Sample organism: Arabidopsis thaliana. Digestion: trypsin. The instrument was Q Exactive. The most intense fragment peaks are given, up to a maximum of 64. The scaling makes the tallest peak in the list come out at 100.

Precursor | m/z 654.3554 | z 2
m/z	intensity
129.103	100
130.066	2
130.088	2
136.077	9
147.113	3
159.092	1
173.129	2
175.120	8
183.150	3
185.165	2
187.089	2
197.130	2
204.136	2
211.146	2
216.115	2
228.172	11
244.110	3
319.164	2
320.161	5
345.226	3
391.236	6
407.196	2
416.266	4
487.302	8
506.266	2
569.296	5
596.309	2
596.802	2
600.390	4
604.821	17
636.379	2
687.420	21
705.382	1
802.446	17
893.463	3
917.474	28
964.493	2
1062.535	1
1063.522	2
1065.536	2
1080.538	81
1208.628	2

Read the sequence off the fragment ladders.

The precursor sits at m/z 654.3554 with charge 2+, so the neutral mass is 1306.696 Da.

y series, reading in from the C-terminus, initial value water plus a proton (19.018):
y1 175.120: +156.102 = R
y3 345.226: +170.106 = maybe A + V, or G + L/I; order not shown
y4 416.266: +71.040 = A
y5 487.302: +71.036 = A
y6 600.390: +113.088 = L/I
y7 687.420: +87.030 = S
y8 802.446: +115.026 = D
y9 917.474: +115.028 = D
y10 1080.538: +163.064 = Y
y11 1208.628: +128.090 = K
Subtracting the last y ion from MH+: 99.08 = V

b ladder (N-terminus first), start = proton (1.007):
b2 228.172: +227.165 = maybe K + V; order not shown
b3 391.236: +163.064 = Y
b4 506.266: +115.030 = D

That gives VKYDDSLAA[170.106 Da]R; these steps do not settle the rest. Mass does not tell L from I, so L stands for either.

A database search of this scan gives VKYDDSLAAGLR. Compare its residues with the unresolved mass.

Gap 170.106 -> GL (170.106)
The peptide's calculated mass is 1306.688 Da.

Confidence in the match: near certain
Fragment matches: 1080.538 is y10, 917.474 is y9, 687.420 is y7, 604.821 is y11^2+, 802.446 is y8, 228.172 is b2, 136.077 is immonium Y, 175.120 is y1, 487.302 is y5, 391.236 is b3, 600.390 is y6, 416.266 is y4, 345.226 is y3, 596.309 is y11-NH3^2+, 211.146 is b2-NH3, 506.266 is b4, 1208.628 is y11, 407.196 is internal KYD, 1062.535 is y10-H2O